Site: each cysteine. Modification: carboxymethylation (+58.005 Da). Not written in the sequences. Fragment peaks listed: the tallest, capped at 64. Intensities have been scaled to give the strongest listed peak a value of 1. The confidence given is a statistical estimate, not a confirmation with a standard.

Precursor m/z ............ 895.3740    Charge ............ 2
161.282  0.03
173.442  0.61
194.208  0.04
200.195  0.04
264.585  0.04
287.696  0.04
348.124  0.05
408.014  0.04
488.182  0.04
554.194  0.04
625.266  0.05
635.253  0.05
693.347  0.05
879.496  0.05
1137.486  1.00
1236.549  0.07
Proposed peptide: FSASCVPCADQSSFPK (0.60); else other (0.40)
Measured neutral mass: 1788.733 Da
Ions assigned: 348.124 = int(SCV), 554.194 = b5, 635.253 = b6-H2O, 693.347 = y6, 1137.486 = y10, 1236.549 = y11

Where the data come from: Sample from Homo sapiens. Protein digestion was performed with trypsin. Recorded on Orbitrap Fusion.